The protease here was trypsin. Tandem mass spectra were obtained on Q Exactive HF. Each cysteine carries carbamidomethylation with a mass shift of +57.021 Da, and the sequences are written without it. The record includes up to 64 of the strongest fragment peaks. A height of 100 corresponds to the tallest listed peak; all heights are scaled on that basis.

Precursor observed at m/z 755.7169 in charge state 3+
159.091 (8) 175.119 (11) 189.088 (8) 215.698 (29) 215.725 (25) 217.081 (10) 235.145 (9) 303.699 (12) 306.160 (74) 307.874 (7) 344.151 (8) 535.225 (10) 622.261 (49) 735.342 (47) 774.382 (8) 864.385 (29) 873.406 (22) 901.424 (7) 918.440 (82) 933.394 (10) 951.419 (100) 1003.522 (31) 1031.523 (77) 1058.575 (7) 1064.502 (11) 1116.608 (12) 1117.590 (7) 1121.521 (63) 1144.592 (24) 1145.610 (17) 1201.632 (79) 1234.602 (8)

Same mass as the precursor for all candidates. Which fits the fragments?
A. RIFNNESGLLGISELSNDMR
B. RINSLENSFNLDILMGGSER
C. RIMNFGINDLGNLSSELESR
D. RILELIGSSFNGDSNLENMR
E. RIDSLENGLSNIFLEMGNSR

Option: A; peptide: RIFNNESGLLGISELSNDMR. Series b and y, matched ions: 15 for A, 1 for B, 1 for C, 2 for D and 1 for E.

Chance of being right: 0.99
Fragment annotation: 175.119 y1 | 306.160 y2 | 535.225 y4 | 622.261 y5 | 735.342 y6 | 864.385 y7 | 951.419 y8 | 1064.502 y9 | 1121.521 y10 | 1234.602 y11 | 774.382 b6 | 918.440 b8 | 1031.523 b9 | 1144.592 b10 | 1201.632 b11 | 933.394 y8-H2O | 901.424 b8-NH3 | 1003.522 a9 | 1116.608 a10 | 189.088 ES-CO internal | 217.081 ES internal